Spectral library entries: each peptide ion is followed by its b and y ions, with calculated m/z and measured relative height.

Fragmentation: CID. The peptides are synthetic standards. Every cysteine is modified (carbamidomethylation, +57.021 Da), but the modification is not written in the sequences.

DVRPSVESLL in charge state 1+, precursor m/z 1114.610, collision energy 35
371.2037  2 <b(3)>
744.4138  2 <y(7)>
783.3995  8 <b(7)>
870.4316  2 <b(8)>
900.5149  3 <y(8)>
983.5156  4 <b(9)>
999.5833  100 <y(9)>

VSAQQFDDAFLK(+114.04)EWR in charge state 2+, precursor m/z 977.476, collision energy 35
361.1983  37 <y(2)>
386.2034  8 <b(4)>
490.2408  67 <y(3)>
514.2620  11 <b(5)>
532.2878  1 <y(7) 2+>
589.8013  5 <y(8) 2+>
647.3148  1 <y(9) 2+>
661.3304  12 <b(6)>
720.8489  3 <y(10) 2+>
732.3787  100 <y(4)>
732.8595  26 <b(12) 2+>
776.3574  37 <b(7)>
784.8782  6 <y(11) 2+>
797.3808  3 <b(13) 2+>
845.4628  89 <y(5)>
848.9075  10 <y(12) 2+>
884.4261  46 <y(13) 2+>
890.4205  2 <b(14) 2+>
891.3843  21 <b(8)>
927.9421  14 <y(14) 2+>
962.4214  11 <b(9)>
992.5312  69 <y(6)>
1063.5684  64 <y(7)>
1109.4899  17 <b(10)>
1178.5953  54 <y(8)>
1222.5739  20 <b(11)>
1293.6222  74 <y(9)>
1440.6907  68 <y(10)>
1464.7118  35 <b(12)>
1568.7493  26 <y(11)>
1593.7544  14 <b(13)>
1696.8077  2 <y(12)>
1779.8336  12 <b(14)>

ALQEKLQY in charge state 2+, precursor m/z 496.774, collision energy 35
182.0812  29 <y(1)>
185.1284  16 <b(2)>
310.1397  6 <y(2)>
313.1870  9 <b(3)>
342.2080  2 <b(6) 2+>
404.7136  100 <y(6) 2+>
406.2372  25 <b(7) 2+>
423.2238  4 <y(3)>
442.2296  7 <b(4)>
461.2556  7 <y(7) 2+>
551.3188  10 <y(4)>
570.3246  5 <b(5)>
680.3614  37 <y(5)>
683.4086  11 <b(6)>
808.4199  38 <y(6)>
811.4672  63 <b(7)>